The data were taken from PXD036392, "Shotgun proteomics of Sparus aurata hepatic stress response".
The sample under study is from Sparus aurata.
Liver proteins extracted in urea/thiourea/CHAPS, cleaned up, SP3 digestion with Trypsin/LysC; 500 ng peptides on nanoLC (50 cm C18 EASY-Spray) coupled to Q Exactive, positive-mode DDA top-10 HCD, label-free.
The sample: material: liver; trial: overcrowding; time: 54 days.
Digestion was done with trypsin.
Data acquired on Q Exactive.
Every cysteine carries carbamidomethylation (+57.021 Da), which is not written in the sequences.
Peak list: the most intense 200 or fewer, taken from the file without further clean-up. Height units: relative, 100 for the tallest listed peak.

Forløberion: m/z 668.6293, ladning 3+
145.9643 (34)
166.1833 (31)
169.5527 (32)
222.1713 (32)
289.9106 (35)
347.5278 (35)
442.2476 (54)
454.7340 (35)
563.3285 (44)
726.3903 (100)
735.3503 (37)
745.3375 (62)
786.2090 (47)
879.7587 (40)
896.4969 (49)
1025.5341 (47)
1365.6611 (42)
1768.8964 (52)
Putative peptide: DSGTCTDGGQEGLYQFLR
Confidence in the match: 60%
Runners-up: none of these 40%
Neutral mass: 2002.866 Da
Peak labels: 563.33 -> y4, 726.39 -> y5, 896.50 -> y7, 1025.53 -> y8, 1365.66 -> y12-NH3